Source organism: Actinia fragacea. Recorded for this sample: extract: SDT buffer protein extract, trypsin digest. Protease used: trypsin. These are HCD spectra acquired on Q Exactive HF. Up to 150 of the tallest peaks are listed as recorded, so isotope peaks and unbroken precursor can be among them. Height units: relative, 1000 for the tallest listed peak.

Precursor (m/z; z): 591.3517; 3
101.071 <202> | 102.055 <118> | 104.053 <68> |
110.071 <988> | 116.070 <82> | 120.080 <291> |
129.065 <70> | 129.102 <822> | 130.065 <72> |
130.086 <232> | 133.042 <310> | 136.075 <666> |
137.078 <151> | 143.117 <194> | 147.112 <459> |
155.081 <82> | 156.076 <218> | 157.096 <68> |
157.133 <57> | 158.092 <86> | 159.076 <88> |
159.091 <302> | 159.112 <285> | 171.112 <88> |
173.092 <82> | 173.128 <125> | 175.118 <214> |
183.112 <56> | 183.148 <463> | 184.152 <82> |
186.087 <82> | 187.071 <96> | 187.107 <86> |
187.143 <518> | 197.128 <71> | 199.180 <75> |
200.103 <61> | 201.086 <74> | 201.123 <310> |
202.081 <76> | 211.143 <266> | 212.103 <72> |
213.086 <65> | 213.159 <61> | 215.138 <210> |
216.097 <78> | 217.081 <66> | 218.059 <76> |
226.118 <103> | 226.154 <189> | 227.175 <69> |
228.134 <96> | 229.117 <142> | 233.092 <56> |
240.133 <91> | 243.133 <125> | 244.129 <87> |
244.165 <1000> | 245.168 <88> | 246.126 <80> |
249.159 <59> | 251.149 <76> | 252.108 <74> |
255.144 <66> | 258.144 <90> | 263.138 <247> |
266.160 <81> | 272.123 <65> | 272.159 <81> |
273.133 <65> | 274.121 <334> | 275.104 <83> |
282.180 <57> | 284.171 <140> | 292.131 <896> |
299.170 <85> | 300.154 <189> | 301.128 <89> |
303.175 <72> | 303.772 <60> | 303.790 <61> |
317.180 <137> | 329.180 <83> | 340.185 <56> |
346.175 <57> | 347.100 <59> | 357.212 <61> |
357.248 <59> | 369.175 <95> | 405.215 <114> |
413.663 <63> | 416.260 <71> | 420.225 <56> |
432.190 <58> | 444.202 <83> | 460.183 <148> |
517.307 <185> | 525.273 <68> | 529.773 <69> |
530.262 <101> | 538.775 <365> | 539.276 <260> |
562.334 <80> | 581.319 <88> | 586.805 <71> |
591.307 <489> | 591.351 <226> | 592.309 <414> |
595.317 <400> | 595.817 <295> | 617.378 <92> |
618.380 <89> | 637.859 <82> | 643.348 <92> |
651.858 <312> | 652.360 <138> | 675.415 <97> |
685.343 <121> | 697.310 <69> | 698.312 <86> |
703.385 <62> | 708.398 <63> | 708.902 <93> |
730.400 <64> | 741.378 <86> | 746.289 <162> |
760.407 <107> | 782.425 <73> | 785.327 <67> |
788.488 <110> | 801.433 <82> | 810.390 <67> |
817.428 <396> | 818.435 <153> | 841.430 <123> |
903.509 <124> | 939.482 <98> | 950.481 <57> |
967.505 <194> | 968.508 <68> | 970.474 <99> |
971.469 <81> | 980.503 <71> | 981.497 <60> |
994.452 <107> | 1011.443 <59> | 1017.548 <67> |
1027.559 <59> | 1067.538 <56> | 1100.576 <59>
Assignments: y2 (244.165); imm(H) (110.071); y1-H2O (129.102); y1 (147.112); b11²⁺ (595.317); b10²⁺ (538.775); b12²⁺ (651.858); b11²⁺ M+1 (595.817); b10²⁺ M+1 (539.276); b5-NH3²⁺ (263.138); y1-NH3 (130.086); p³⁺ (591.351); imm(Q) (101.071); y2-H2O (226.154); b12²⁺ M+1 (652.360); b2-H2O (226.118); b10-NH3²⁺ (530.262); b9 (939.482); internal-PTHLLI (675.415); b13²⁺ M+1 (708.902); b12-NH3²⁺ (643.348); y2 M+1 (245.168); b2 (244.129); b7 (741.378); internal-INA (299.170); internal-PTHLL (562.334); b11-NH3²⁺ (586.805); b10-H2O²⁺ (529.773); b13²⁺ (708.398); b3 (357.212); y3 (357.248); b3-NH3 (340.185)
Shortlist:
1. KDINAQAPTHLLIIPK (confidence 99%)
Modified residues: none
Cleavages seen: 10 of 15
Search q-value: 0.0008
Source protein: Histidine triad nucleotide-binding protein 1-like (LOC116301312, A0A6P8IH83)
Protein positions: 31-46
Measured neutral mass: 1771.033 Da
Peptide ends: one end was not made by the enzyme
Order taken from the database: K1-D2, N4-A7, P8-T9